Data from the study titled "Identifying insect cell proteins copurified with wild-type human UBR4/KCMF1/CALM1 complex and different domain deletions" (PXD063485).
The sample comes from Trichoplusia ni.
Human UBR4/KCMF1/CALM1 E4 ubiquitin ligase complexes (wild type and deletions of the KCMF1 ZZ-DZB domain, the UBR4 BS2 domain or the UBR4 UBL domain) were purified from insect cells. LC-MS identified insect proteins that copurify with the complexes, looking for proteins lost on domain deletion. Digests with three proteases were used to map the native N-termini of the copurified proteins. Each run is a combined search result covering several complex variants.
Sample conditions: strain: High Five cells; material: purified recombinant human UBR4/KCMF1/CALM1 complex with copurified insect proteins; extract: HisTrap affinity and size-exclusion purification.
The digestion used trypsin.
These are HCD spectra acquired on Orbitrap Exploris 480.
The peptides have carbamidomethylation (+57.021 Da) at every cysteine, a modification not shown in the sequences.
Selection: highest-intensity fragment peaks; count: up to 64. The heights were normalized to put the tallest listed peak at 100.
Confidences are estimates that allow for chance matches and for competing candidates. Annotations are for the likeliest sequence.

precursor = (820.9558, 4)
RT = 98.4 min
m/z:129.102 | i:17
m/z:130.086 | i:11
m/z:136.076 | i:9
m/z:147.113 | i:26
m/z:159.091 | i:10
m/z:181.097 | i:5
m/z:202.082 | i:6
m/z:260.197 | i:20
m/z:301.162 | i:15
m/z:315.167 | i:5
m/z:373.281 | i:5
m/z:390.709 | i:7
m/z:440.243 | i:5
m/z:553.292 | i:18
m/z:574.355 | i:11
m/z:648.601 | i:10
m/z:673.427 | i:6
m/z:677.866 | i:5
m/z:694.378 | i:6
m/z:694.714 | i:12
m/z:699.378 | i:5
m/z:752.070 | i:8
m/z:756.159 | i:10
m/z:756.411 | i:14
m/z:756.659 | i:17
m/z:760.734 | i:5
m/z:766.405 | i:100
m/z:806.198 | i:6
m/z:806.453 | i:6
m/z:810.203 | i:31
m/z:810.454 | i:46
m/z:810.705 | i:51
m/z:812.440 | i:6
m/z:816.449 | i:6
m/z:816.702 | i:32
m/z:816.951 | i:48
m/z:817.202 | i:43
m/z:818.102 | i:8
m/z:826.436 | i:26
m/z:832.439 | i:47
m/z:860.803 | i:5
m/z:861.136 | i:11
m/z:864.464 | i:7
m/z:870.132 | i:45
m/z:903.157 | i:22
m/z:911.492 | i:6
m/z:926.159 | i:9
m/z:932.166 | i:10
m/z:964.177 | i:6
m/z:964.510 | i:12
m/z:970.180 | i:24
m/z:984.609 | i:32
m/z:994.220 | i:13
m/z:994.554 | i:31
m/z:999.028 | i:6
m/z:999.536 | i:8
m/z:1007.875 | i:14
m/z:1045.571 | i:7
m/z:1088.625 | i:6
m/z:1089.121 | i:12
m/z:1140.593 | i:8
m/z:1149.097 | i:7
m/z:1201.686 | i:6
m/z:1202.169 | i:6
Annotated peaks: 147.113 [y1], 260.197 [y2], 373.281 [y3], 574.355 [y5], 673.427 [y6], 984.609 [y9], 1088.625 [y20^2+], 994.220 [y27^3+], 301.162 [b2], 390.709 [b6^2+], 440.243 [b7^2+], 553.292 [b9^2+], 694.378 [b18^3+], 1149.097 [b20^2+], 766.405 [b20^3+], 832.439 [b22^3+], 870.132 [b23^3+], 903.157 [b24^3+], 932.166 [b25^3+], 970.180 [b26^3+], 1007.875 [b27^3+], 1045.571 [b28^3+], 129.102 [y1-H2O], 130.086 [y1-NH3], 911.492 [b16-NH3^2+], 1140.593 [b20-NH3^2+], 816.449 [p-H2O^4+], 816.702 [p-NH3^4+], 202.082 [internal SN], 315.167 [internal SNL], 694.714 [b18^3+ M+1], 816.951 [p-NH3^4+ M+1], 817.202 [p-NH3^4+ M+2], 994.554 [y27^3+ M+1], 1089.121 [y20^2+ M+1]
Peptide: [+43.0058]-TRPPERVPEPVRPINGIETDPTLVSNLLK
How sure: 40%
Also possible: none
Observed mass: 3279.794 Da